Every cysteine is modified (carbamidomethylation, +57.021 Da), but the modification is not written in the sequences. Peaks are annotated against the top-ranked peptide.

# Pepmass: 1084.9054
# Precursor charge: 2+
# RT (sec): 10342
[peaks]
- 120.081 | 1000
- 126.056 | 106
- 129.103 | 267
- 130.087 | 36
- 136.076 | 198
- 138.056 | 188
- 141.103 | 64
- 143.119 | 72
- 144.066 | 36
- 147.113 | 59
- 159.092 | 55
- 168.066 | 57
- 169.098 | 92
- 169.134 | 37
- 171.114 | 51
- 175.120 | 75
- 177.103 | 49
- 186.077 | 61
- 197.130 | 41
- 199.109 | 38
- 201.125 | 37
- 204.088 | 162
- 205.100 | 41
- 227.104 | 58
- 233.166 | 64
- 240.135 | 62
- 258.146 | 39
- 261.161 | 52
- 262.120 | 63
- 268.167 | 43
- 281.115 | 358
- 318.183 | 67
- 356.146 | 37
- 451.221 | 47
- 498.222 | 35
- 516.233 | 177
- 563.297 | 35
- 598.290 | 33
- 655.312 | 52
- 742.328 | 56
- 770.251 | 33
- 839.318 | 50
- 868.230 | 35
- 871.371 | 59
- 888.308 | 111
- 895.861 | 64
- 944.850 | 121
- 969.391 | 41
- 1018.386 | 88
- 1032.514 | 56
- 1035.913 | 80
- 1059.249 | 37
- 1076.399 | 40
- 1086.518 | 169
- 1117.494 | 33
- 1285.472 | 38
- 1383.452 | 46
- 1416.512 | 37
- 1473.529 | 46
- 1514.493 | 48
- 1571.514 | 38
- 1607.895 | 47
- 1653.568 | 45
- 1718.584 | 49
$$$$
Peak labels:
mz,ion
281.115,y2
451.221,y4
598.290,y5
655.312,y6
1653.568,y14
258.146,b2
516.233,b4
742.328,b6
871.371,b7
1383.452,b11
1514.493,b12
1571.514,b13
1718.584,b14
888.308,b15++
944.850,b16++
1018.386,b17++
240.135,b2-H2O
498.222,b4-H2O
1285.472,b11-H3PO4
1416.512,b12-H3PO4
1473.529,b13-H3PO4
839.318,b15-H3PO4++
895.861,b16-H3PO4++
969.391,b17-H3PO4++
1035.913,precursor-H3PO4++
1076.399,precursor-NH3++
143.119,int. GL-CO
171.114,int. GL
177.103,int. GF-CO
199.109,int. EP-CO
205.100,int. GF
227.104,int. EP
233.166,int. LF-CO
261.161,int. LF
262.120,int. GFG
318.183,int. FGL
356.146,int. EEP
120.081,imm. F
Likeliest peptide: KEEEPEES(+79.97)DDDMGFGLFD
Probability: 95%
Mods: phosphorylation on S8
Calculated monoisotopic mass: 2167.7817 Da
Explained intensity: 63%
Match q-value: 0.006
Source protein: Large ribosomal subunit protein P1 (RpP1, Q5UAU0)
Residues the ladder does not order: K1-E2, P5-E6, S8-D11

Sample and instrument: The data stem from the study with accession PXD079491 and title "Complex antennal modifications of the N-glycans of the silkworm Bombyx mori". Species: Bombyx mori. Sample details: extract: HILIC glycopeptide enrichment, trypsin in-solution digest. The enzyme used for digestion was trypsin. The measurements used Q Exactive HF as the mass spectrometer and HCD for fragmentation.